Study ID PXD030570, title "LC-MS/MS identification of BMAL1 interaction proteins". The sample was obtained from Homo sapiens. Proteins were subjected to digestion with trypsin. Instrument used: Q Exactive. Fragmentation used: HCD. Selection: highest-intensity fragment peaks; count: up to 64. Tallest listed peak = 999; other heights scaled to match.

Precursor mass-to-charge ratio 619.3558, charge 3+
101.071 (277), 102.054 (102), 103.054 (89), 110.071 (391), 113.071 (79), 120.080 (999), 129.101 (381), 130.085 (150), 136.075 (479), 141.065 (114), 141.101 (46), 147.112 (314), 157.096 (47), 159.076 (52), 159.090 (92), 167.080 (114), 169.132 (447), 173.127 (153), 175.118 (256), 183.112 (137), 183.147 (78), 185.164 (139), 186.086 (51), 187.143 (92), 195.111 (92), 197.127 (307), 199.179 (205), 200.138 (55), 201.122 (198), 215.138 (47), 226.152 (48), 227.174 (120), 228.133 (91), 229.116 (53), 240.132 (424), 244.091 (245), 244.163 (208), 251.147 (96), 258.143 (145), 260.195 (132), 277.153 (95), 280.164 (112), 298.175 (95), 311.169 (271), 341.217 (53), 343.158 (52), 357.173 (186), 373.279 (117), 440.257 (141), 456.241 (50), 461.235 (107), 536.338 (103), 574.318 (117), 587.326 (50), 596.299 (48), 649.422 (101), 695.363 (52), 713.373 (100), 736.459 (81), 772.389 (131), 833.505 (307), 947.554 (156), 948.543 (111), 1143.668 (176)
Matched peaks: 136.075 -> imm Y, 240.132 -> b3-H2O, 129.101 -> y1-H2O, 147.112 -> y1, 833.505 -> y7, 101.071 -> imm Q, 311.169 -> internal-PVN, 357.173 -> internal-LDQ, 1143.668 -> y10, 947.554 -> y8, 130.085 -> y1-NH3, 258.143 -> b3, 260.195 -> y2, 373.279 -> y3, 574.318 -> internal-PSLYL, 141.065 -> b2-H2O, 280.164 -> internal-PSL-H2O, 461.235 -> internal-PSLY, 536.338 -> y4, 649.422 -> y5, 713.373 -> b7, 298.175 -> internal-PSL, 187.143 -> y3^2+, 736.459 -> y6, 695.363 -> b7-H2O, 343.158 -> internal-DQV, 159.076 -> b2, 456.241 -> internal-VLDQ, 596.299 -> b6-H2O
Best match: GTVLDQVPVNPSLYLIK - secure
Explained intensity: 46% | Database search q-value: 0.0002